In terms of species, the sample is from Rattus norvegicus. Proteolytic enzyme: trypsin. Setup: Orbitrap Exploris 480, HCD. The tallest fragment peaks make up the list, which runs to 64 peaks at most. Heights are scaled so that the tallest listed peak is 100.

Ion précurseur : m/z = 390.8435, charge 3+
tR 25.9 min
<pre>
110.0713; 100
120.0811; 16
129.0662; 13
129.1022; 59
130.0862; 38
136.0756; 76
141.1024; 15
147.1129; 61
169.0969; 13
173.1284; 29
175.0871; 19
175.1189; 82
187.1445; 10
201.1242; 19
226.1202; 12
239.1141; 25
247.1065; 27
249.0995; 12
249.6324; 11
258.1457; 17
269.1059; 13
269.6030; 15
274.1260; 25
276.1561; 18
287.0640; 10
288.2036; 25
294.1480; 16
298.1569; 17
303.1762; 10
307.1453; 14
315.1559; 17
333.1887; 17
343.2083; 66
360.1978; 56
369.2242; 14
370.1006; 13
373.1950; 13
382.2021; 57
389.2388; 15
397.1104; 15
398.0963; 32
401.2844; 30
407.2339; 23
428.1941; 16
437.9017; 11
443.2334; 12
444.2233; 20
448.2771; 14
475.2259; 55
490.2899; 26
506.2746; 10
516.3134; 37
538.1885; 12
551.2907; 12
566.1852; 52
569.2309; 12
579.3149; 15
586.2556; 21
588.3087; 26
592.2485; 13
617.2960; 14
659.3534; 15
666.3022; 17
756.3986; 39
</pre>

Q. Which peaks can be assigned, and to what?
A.
y1 +R: 175.1189
y2 +Q: 303.1762
y3 +G: 360.1978
y4 +D: 475.2259
y5 +L: 588.3087
y7 +PA: 756.3986
b3-H2O: 397.1104
b3-NH3: 398.0963
b5-NH3: 566.1852
H immonium: 110.0713

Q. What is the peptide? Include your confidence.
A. QC(mmts)HPALDGQR
Probability: 99%

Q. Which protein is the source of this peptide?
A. Insulin-like growth factor-binding protein 4 (Igfbp4, P21744), residues 210 to 219.

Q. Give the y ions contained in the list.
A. y1, y2, y3, y4, y5 and y7.

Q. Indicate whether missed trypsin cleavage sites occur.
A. No missed sites.